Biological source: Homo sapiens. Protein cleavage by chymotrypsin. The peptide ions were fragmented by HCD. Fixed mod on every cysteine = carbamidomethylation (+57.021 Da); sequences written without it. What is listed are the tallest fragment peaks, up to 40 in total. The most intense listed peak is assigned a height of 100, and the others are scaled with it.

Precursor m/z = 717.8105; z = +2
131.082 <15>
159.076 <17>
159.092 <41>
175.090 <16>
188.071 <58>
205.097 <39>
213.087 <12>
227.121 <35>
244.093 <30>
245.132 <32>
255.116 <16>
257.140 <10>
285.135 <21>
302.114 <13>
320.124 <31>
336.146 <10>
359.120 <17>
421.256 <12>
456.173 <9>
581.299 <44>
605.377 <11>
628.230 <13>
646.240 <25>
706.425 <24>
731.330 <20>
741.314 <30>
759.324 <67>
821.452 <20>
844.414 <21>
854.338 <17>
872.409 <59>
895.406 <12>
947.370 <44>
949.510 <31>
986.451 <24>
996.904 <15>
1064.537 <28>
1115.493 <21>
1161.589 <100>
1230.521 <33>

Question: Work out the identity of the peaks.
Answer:
205.10  y1
320.12  y2
285.14  b2
646.24  b6
759.32  b7
872.41  b8
986.45  b9
1115.49  b10
1230.52  b11
302.11  y2-H2O
628.23  b6-H2O
741.31  b7-H2O
257.14  a2
731.33  a7
844.41  a8
359.12  internal NEN(deam)
159.09  Imm-W

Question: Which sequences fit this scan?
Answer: HFCGGSLINEN(deam)W
Probability correct: 99%

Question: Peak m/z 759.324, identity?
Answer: For m/z 759.324, the assignment is b7: the first 7 residues (HFCGGSL), charge 1+.